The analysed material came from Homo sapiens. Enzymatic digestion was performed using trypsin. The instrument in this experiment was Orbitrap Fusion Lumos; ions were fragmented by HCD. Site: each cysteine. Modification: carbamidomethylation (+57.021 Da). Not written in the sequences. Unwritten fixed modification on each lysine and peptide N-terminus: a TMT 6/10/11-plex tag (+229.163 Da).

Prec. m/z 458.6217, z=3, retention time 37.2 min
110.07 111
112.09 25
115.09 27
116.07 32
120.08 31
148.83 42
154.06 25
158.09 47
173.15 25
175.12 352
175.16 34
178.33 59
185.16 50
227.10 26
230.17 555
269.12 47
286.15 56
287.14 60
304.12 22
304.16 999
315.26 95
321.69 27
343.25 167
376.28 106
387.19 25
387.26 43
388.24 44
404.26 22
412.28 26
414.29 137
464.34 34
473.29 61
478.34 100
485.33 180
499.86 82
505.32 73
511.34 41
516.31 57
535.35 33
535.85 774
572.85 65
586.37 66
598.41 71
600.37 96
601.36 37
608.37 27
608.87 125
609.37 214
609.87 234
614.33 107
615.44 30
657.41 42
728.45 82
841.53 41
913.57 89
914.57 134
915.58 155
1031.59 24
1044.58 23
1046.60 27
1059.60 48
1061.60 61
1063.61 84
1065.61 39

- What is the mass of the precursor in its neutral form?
  First m/z − 1.00728, then × 3: 1372.843 Da.

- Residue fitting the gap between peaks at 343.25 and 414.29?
  The peaks are 71.04 apart, matching alanine (A) with residue mass 71.04.

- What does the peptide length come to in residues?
  The peptide has 8 residues.

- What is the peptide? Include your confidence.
  1. LAALKDER [99%]

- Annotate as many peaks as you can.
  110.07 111 n/a
112.09 25 R-NH3 immonium
115.09 27 n/a
116.07 32 n/a
120.08 31 n/a
148.83 42 n/a
154.06 25 n/a
158.09 47 y1-NH3+
173.15 25 n/a
175.12 352 y1+
175.16 34 n/a
178.33 59 n/a
185.16 50 n/a
227.10 26 n/a
230.17 555 cleaved tag
269.12 47 n/a
286.15 56 y2-H2O+
287.14 60 y2-NH3+
304.12 22 n/a
304.16 999 y2+
315.26 95 a1+
321.69 27 n/a
343.25 167 b1+
376.28 106 n/a
387.19 25 n/a
387.26 43 n/a
388.24 44 n/a
404.26 22 n/a
412.28 26 n/a
414.29 137 b2+
464.34 34 n/a
473.29 61 internal KD
478.34 100 b5++
485.33 180 b3+
499.86 82 n/a
505.32 73 n/a
511.34 41 n/a
516.31 57 y7++
535.35 33 n/a
535.85 774 b6++
572.85 65 n/a
586.37 66 n/a
598.41 71 b4+
600.37 96 b7++
601.36 37 n/a
608.37 27 n/a
608.87 125 n/a
609.37 214 n/a
609.87 234 n/a
614.33 107 n/a
615.44 30 n/a
657.41 42 internal ALKD
728.45 82 n/a
841.53 41 n/a
913.57 89 n/a
914.57 134 n/a
915.58 155 n/a
1031.59 24 n/a
1044.58 23 n/a
1046.60 27 n/a
1059.60 48 n/a
1061.60 61 n/a
1063.61 84 n/a
1065.61 39 n/a